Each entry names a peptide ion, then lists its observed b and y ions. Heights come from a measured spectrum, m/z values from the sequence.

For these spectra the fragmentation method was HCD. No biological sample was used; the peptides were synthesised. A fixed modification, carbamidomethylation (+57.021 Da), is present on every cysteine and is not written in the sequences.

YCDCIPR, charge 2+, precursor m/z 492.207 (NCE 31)
[175.119,4%] y1
[272.172,37%] y2
[324.101,14%] b2
[385.256,9%] y3
[410.676,15%] y6++
[439.128,5%] b3
[545.286,39%] y4
[599.159,2%] b4
[660.313,100%] y5
[820.344,68%] y6

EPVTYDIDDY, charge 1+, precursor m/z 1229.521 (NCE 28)
[182.081,9%] y1
[227.103,11%] b2
[297.108,16%] y2
[326.171,23%] b3
[412.135,23%] y3
[427.219,55%] b4
[525.219,18%] y4
[590.282,41%] b5
[640.246,18%] y5
[705.309,100%] b6
[803.309,25%] y6
[818.393,57%] b7
[904.357,32%] y7
[933.420,25%] b8
[1003.425,2%] y8
[1048.447,32%] b9
[1100.478,11%] y9

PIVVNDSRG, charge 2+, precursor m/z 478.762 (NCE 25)
[211.144,68%] b2
[310.213,32%] b3
[319.172,22%] y3
[373.693,2%] y7++
[409.281,8%] b4
[430.235,2%] y8++
[434.199,4%] y4
[441.246,3%] b8++
[523.324,1%] b5
[548.242,25%] y5
[638.351,8%] b6
[647.311,48%] y6
[746.379,100%] y7
[859.463,11%] y8

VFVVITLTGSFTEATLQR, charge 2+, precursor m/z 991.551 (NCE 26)
[175.119,10%] y1
[247.144,21%] b2
[303.178,12%] y2
[346.213,48%] b3
[416.262,12%] y3
[445.281,34%] b4
[517.309,19%] y4
[558.365,25%] b5
[588.346,19%] y5
[659.413,21%] b6
[717.389,15%] y6
[772.497,10%] b7
[818.437,31%] y7
[873.544,13%] b8
[965.505,21%] y8
[1052.537,33%] y9
[1109.559,100%] y10
[1210.606,93%] y11
[1265.714,4%] b12
[1323.690,33%] y12
[1424.738,49%] y13
[1537.822,15%] y14

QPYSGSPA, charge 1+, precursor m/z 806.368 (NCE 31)
[187.108,100%] y2
[226.119,6%] b2
[274.140,14%] y3
[389.182,16%] b3
[581.257,6%] y6
[620.267,10%] b6
[678.309,9%] y7
[717.320,6%] b7

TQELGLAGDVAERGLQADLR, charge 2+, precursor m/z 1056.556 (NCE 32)
[175.119,2%] y1
[230.114,1%] b2
[288.203,30%] y2
[359.156,1%] b3
[614.344,7%] y11++
[877.481,2%] y17++
[1057.575,100%] y9
[1824.909,3%] b18